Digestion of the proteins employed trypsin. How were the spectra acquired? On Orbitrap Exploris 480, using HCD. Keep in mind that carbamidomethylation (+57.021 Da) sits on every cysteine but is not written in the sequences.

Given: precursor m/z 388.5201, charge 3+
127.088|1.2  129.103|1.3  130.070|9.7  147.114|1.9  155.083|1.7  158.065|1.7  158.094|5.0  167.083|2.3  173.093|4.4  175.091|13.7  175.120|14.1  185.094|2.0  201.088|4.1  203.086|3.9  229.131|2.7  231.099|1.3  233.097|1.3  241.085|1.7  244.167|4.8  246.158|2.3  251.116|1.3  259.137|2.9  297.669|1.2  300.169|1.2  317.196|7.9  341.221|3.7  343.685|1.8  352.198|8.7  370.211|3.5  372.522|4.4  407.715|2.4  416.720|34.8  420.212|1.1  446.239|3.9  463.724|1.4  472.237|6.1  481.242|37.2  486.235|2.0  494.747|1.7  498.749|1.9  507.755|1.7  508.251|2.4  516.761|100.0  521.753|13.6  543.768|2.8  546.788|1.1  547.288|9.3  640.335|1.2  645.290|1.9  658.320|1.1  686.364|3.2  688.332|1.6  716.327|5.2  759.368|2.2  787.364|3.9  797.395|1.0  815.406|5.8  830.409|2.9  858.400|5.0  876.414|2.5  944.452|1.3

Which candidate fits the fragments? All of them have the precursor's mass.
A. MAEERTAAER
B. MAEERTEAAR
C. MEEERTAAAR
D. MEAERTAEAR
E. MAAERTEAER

It is B, MAEERTEAAR. The b and y ion matches total 8 for A, 10 for B, 4 for C, 7 for D and 4 for E.

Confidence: very high
Identified fragments:
516.761	y9++
481.242	y8++
416.720	y7++
175.120	y1
175.091	a2
547.288	y5
352.198	y6++
317.196	y3
472.237	y8-H2O++
815.406	y7-NH3
158.094	y1-NH3
173.093	internal-AE-CO
201.088	internal-AE
203.086	b2
446.239	y4
686.364	y6-NH3
229.131	y2-NH3
508.251	y9-NH3++
407.715	y7-H2O++
246.158	y2
486.235	internal-AEER
343.685	y6-NH3++
507.755	y9-H2O++
944.452	y8-NH3
231.099	internal-TE
300.169	y3-NH3